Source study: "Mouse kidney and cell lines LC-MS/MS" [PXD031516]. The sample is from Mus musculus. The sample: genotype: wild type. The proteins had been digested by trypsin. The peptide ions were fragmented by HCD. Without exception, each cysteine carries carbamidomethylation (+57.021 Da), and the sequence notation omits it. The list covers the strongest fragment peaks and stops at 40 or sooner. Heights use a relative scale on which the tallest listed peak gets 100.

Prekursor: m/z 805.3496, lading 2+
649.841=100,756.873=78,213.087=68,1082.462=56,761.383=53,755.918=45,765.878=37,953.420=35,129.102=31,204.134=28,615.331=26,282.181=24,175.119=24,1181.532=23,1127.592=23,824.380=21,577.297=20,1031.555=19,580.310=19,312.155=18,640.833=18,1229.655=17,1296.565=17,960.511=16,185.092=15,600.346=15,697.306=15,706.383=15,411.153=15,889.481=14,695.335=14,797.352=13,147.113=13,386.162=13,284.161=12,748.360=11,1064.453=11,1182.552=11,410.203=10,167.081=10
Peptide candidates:
* ESPDVEEEDLYER (99%)
PTMs: none
Chemical formula: C67H100N16O30
Theoretical neutral mass: 1608.6791 Da
Matched intensity: 26%
Backbone bonds with an ion: 9 of 12
Stretches of unproven order: E1-S2, L10-E12
Annotation:
* 175.119 = y1
* 312.155 = internal PDV
* 411.153 = b4-18
* 580.310 = y4
* 695.335 = y5
* 697.306 = y11(2+)
* 824.380 = y6
* 953.420 = y7
* 1064.453 = y8-18
* 1082.462 = y8
* 1181.532 = y9
* 1296.565 = y10